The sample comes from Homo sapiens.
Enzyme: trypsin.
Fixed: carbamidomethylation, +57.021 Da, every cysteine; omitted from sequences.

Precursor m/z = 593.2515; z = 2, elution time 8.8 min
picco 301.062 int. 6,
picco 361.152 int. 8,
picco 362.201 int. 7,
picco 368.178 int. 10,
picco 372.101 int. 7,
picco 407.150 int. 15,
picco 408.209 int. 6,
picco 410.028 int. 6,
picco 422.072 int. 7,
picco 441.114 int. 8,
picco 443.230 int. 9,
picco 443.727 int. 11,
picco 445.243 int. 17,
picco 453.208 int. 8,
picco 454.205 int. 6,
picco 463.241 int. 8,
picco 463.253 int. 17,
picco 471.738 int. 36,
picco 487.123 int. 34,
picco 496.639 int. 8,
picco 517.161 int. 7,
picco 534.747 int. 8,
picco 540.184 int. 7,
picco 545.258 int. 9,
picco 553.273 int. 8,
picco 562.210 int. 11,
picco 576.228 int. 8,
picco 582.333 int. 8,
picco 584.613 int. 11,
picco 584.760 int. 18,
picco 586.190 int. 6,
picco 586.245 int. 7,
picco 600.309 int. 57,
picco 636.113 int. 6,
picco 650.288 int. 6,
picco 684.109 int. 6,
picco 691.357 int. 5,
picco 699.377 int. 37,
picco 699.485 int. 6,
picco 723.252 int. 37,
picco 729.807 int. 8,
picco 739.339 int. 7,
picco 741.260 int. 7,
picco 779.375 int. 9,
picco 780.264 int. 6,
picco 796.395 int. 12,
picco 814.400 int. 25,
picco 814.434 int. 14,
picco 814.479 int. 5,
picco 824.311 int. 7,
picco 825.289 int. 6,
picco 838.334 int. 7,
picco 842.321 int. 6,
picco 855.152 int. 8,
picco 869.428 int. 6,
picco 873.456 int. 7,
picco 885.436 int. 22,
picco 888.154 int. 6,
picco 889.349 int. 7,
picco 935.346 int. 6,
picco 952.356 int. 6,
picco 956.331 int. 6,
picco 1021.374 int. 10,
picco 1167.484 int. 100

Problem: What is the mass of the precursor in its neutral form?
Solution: 1184.488 Da, i.e. (m/z − 1.00728) × 2.

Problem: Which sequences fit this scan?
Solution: Y[Phospho]GADVHTQSK [high]

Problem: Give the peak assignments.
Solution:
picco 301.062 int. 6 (b2),
picco 361.152 int. 8 (none),
picco 362.201 int. 7 (y3),
picco 368.178 int. 10 (none),
picco 372.101 int. 7 (b3),
picco 407.150 int. 15 (none),
picco 408.209 int. 6 (none),
picco 410.028 int. 6 (none),
picco 422.072 int. 7 (none),
picco 441.114 int. 8 (none),
picco 443.230 int. 9 (y8²⁺),
picco 443.727 int. 11 (none),
picco 445.243 int. 17 (y4-H2O),
picco 453.208 int. 8 (internal DVHT),
picco 454.205 int. 6 (internal HTQS),
picco 463.241 int. 8 (none),
picco 463.253 int. 17 (y4),
picco 471.738 int. 36 (y9²⁺),
picco 487.123 int. 34 (b4),
picco 496.639 int. 8 (none),
picco 517.161 int. 7 (none),
picco 534.747 int. 8 (none),
picco 540.184 int. 7 (none),
picco 545.258 int. 9 (none),
picco 553.273 int. 8 (none),
picco 562.210 int. 11 (none),
picco 576.228 int. 8 (none),
picco 582.333 int. 8 (none),
picco 584.613 int. 11 (none),
picco 584.760 int. 18 (none),
picco 586.190 int. 6 (b5),
picco 586.245 int. 7 (none),
picco 600.309 int. 57 (y5),
picco 636.113 int. 6 (none),
picco 650.288 int. 6 (none),
picco 684.109 int. 6 (none),
picco 691.357 int. 5 (none),
picco 699.377 int. 37 (y6),
picco 699.485 int. 6 (none),
picco 723.252 int. 37 (b6),
picco 729.807 int. 8 (none),
picco 739.339 int. 7 (none),
picco 741.260 int. 7 (none),
picco 779.375 int. 9 (none),
picco 780.264 int. 6 (none),
picco 796.395 int. 12 (y7-H2O),
picco 814.400 int. 25 (y7),
picco 814.434 int. 14 (none),
picco 814.479 int. 5 (none),
picco 824.311 int. 7 (b7),
picco 825.289 int. 6 (none),
picco 838.334 int. 7 (none),
picco 842.321 int. 6 (none),
picco 855.152 int. 8 (none),
picco 869.428 int. 6 (none),
picco 873.456 int. 7 (none),
picco 885.436 int. 22 (y8),
picco 888.154 int. 6 (none),
picco 889.349 int. 7 (none),
picco 935.346 int. 6 (b8-NH3),
picco 952.356 int. 6 (b8),
picco 956.331 int. 6 (none),
picco 1021.374 int. 10 (b9-H2O),
picco 1167.484 int. 100 (none)

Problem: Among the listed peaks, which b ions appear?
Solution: b2, b3, b4, b5, b6, b7 and b8.

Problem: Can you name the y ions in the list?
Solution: y3, y4, y5, y6, y7, y8 and y9.

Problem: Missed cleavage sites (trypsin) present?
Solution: No, none.